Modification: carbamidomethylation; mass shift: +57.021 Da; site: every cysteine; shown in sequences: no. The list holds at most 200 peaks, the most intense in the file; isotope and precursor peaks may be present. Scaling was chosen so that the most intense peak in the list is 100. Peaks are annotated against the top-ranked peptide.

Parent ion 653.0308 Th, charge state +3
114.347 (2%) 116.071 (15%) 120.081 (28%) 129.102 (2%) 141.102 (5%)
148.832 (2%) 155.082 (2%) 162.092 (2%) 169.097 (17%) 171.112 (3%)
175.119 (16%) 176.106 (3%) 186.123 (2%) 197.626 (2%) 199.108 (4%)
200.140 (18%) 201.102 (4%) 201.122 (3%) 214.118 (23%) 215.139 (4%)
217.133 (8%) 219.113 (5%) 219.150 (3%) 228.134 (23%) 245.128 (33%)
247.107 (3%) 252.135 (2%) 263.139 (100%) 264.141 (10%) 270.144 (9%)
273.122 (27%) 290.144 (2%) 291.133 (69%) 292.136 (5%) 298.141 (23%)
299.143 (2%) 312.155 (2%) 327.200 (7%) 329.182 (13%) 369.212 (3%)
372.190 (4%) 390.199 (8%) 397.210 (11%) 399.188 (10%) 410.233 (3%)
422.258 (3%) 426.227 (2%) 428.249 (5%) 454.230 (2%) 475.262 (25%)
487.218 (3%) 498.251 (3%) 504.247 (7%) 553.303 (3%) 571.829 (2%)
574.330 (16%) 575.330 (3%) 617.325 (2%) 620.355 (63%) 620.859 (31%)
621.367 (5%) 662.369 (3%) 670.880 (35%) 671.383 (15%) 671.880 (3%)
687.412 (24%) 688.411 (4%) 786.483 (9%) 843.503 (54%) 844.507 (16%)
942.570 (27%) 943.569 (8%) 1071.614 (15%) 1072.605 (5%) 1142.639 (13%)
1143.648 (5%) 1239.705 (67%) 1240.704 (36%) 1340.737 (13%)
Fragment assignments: a2+ = 263.139, b2+ = 291.133, y12+ = 1239.705, y12++ = 620.355, y8+ = 843.503, y12+ isotope = 1240.704, y13++ = 670.880, y12++ isotope = 620.859, imm. F = 120.081, b2-H2O+ = 273.122, y9+ = 942.570, y4+ = 475.262, y6+ = 687.412, VN internal = 214.118, PAE internal = 298.141, NI internal = 228.134, NI-CO internal = 200.140, PA internal = 169.097, y5+ = 574.330, y8+ isotope = 844.507, y1+ = 175.119, y10+ = 1071.614, a1+ = 116.071, y13++ isotope = 671.383, NIT internal = 329.182, PAEV internal = 397.210, TPAE internal = 399.188, a2+ isotope = 264.141, TPA internal = 270.144, y7+ = 786.483, b3+ = 390.199, y9+ isotope = 943.569, VNI internal = 327.200, b4+ = 504.247, b2+ isotope = 292.136, PA-CO internal = 141.102, VNIT internal = 428.249, y6+ isotope = 688.411, IT internal = 215.139, b3-H2O+ = 372.190, TP internal = 199.108, y5+ isotope = 575.330, y13++ 2nd isotope = 671.880, TP-CO internal = 171.112, b4-NH3+ = 487.218, y13-NH3++ = 662.369, y8++ = 422.258, b5+ = 617.325, y11++ = 571.829, PAEVG internal = 454.230, PAE internal isotope = 299.143, GK internal = 186.123, y2+ = 290.144, TPA-H2O internal = 252.135
Likeliest peptide: [Acetyl]-TFVNITPAEVGVLVGKDR (85%); alternatively anything else (15%)
PTMs: acetylation on the N-terminus; Calculated monoisotopic mass: 1956.0680 Da; Explained intensity: 88%; Taxon: Homo sapiens; Residues the ladder does not order: T1-F2, G15-K16

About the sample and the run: Organism(s): Homo sapiens. Sample details: run type: fraction series; material: kidney cortex biopsy, pooled; fraction: gel slice 23. Enzyme: trypsin. Mass spectrometer used: Q Exactive HF.